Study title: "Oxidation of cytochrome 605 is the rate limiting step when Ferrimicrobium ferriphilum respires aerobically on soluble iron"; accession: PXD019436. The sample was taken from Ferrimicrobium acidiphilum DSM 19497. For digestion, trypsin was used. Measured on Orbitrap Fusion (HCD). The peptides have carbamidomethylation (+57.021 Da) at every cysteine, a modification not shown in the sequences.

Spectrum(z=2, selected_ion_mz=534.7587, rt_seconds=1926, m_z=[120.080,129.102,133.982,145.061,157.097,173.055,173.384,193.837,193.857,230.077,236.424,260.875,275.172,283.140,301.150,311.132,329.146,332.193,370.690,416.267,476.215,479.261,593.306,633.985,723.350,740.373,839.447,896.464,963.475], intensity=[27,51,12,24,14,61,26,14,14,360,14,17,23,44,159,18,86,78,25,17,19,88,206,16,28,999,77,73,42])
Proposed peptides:
  DGGVFNFGGAK, almost certain, 99%
Mods: none | Formula: C48H69N13O15 | Mass error: -0.7 ppm | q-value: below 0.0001
Fragment matches:
* 275.172 = y3 +GAK
* 332.193 = y4 +G
* 479.261 = y5 +F
* 593.306 = y6 +N
* 740.373 = y7 +F
* 370.690 = y7^2
* 839.447 = y8 +V
* 896.464 = y9 +G
* 173.055 = b2 +DG
* 230.077 = b3 +G
* 329.146 = b4 +V
* 476.215 = b5 +F
* 129.102 = y1-18
* 723.350 = y7-17
* 311.132 = b4-18
* 145.061 = a2
* 301.150 = a4
* 157.097 = int. GV
* 120.080 = immonium F